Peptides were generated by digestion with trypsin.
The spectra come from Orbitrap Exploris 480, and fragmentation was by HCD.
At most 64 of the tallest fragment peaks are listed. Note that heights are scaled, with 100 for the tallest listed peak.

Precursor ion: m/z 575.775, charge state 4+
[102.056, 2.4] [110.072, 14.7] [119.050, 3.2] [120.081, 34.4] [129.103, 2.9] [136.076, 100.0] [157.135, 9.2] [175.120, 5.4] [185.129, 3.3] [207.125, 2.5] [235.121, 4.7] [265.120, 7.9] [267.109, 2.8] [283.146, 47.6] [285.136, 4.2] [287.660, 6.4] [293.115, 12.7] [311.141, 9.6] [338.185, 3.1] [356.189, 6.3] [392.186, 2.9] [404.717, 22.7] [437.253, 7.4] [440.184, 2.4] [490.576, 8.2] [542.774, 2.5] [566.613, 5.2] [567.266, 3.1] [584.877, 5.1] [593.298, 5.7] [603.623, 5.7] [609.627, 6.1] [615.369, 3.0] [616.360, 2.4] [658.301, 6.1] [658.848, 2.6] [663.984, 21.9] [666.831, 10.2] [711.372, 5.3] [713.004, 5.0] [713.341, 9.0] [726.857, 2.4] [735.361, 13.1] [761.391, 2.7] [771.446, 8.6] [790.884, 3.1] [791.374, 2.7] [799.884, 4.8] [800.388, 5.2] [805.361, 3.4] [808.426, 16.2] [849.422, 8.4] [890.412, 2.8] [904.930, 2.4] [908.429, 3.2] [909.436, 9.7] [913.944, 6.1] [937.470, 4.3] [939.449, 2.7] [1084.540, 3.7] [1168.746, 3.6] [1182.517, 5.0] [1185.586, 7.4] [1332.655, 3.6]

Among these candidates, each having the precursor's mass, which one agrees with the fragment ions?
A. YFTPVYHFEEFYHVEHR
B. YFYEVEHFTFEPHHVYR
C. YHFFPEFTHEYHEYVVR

Pick B, YFYEVEHFTFEPHHVYR. b and y ions that find a matching peak: 5 for A, 25 for B and 4 for C.

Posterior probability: 0.99
Fragment annotation:
175.120 y1
338.185 y2
437.253 y3
287.660 y4 2+
711.372 y5
356.189 y5 2+
808.426 y6
404.717 y6 2+
937.470 y7
1084.540 y8
542.774 y8 2+
1185.586 y9
593.298 y9 2+
1332.655 y10
666.831 y10 2+
735.361 y11 2+
490.576 y11 3+
799.884 y12 2+
849.422 y13 2+
566.613 y13 3+
913.944 y14 2+
609.627 y14 3+
663.984 y15 3+
713.004 y16 3+
311.141 b2
790.884 y12-H2O 2+
791.374 y12-NH3 2+
904.930 y14-H2O 2+
283.146 a2
207.125 int PH-CO
235.121 int PH
265.120 int YE-CO
267.109 int EH
285.136 int HF
293.115 int YE
392.186 int YEV
440.184 int FYE
102.056 immonium E
110.072 immonium H
120.081 immonium F
136.076 immonium Y
713.341 y16 3+ isotope
800.388 y12 2+ isotope